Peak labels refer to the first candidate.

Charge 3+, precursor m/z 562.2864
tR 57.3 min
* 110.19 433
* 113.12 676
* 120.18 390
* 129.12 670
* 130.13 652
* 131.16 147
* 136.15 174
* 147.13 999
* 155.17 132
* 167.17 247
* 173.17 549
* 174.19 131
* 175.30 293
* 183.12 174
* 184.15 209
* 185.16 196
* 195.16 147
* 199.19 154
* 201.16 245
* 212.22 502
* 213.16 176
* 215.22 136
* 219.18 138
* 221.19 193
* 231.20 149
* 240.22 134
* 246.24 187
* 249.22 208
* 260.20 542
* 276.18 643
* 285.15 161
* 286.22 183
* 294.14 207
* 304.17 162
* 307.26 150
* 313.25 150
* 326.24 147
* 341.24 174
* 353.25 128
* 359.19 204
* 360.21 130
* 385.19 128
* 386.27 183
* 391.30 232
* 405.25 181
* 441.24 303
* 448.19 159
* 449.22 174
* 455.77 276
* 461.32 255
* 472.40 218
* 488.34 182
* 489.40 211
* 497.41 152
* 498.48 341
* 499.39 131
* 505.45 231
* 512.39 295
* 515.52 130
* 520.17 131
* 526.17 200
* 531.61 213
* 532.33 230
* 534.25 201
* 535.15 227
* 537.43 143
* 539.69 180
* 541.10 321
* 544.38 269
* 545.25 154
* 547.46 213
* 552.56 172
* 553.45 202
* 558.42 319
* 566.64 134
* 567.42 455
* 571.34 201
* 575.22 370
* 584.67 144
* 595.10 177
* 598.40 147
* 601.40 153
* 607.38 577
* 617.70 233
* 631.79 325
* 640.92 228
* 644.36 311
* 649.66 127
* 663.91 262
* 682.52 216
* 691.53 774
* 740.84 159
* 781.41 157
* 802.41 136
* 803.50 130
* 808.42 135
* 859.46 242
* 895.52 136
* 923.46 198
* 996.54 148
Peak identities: imm H = 110.19 | imm F = 120.18 | y1-H2O = 129.12 | y1 = 147.13 | y2 = 260.20 | a2 = 276.18 | b2 = 304.17 | y3 = 359.19 | y7^2 = 391.30 | b3 = 405.25 | y8^2 = 448.19 | y4 = 472.40 | b4-H2O = 534.25 | y10^2 = 567.42 | b10^2 = 607.38 | y11^2 = 640.92 | y6 = 644.36 | b11^2 = 663.91 | y12^2 = 691.53 | y13^2 = 740.84 | y7 = 781.41 | y8 = 895.52 | y9 = 996.54
Suggested sequence: [Carbamidomethyl]-M[Oxidation]VTFHTNHGDIVIK, probability 85%
Mods: carbamidomethylation on the N-terminus and oxidation on M1
Chemical formula: C74H117N21O22S
Precursor error: -1.7 ppm
Share of listed intensity explained: 33%
Backbone bonds with an ion: 12 of 13
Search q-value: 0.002

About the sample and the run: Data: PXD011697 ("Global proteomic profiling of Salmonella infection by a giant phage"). Proteins were proteolysed with trypsin. The data come from Orbitrap Fusion Lumos. Fragment tolerance: 0.5 m/z.